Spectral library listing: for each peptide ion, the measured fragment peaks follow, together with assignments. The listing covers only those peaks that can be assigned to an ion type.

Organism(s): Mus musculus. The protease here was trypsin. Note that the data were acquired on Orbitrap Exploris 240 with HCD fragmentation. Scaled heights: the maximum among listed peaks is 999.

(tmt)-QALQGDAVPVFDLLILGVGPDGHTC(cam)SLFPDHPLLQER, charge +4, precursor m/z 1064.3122
1012.560   999 = b8; 459.222   657 = int PVFD; 913.492   402 = b7; 892.497   386 = y7; 1104.576   289 = y9; 755.438   249 = y6; 842.455   196 = b6; 197.128   163 = int VP;
542.349   131 = b3; 169.133   130 = int VP-CO; 572.307   126 = int PVFDL; 1167.058   117 = y21^2+i; 1251.646   102 = y10; 670.406   89 = b4; 1223.600   86 = y22^2+i; 429.265   80 = b2;
1088.510   77 = y19^2; 685.390   73 = int PVFDLL; 175.118   72 = y1; 1166.556   70 = y21^2; 120.080   61 = immonium F; 984.567   56 = a8; 1208.683   55 = b10; 432.217   52 = y3;
344.196   51 = int PVF; 953.963   46 = y16^2; 376.185   46 = int FDL; 1470.774   45 = b12; 110.071   45 = immonium H; 1451.761   44 = y12; 1060.004   38 = y18^2; 1223.103   37 = y22^2;
1364.730   36 = y11; 1712.836   36 = y14; 230.170   36 = tag ion; 545.305   34 = y4; 358.229   34 = b1; 1611.791   33 = y13; 1214.595   27 = y22-NH3^2; 727.431   25 = b5;
489.270   25 = int FDLL
Confidence in the match: very strong, 99%